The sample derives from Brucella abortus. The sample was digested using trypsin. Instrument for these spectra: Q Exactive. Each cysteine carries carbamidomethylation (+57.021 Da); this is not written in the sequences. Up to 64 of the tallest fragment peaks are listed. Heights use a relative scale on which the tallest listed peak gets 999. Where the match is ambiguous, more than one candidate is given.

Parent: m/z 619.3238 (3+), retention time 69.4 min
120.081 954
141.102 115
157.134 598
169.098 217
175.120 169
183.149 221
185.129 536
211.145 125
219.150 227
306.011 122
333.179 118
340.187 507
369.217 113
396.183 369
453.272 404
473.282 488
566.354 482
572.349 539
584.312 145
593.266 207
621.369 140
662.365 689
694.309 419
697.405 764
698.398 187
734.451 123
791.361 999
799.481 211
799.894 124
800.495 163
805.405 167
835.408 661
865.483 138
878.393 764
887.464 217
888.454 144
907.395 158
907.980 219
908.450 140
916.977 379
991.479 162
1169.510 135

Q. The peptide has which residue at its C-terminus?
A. It is lysine (K).

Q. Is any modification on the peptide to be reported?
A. Negative.

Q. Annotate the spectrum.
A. y3 +EGK 333.179; y5 +ME 593.266; y6 +T 694.309; y7 +P 791.361; y7(2+) 396.183; y8 +S 878.393; y9 +L 991.479; b2 +PI 211.145; b3 +E 340.187; b4 +I 453.272; b5 +L 566.354; b6 +M 697.405; b8 +PA 865.483; a2 183.149; int(PA-CO) 141.102; int(AL-CO) 157.134; int(PA) 169.098; int(AL) 185.129

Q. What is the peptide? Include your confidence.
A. PIEILMPALSPTMEEGK
Chance of being right: 0.99
Also possible: none close

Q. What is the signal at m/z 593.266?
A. m/z 593.266 is identified as y5, representing the last 5 residues (MEEGK), charge 1+.

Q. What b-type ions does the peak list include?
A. b2, b3, b4, b5, b6 and b8.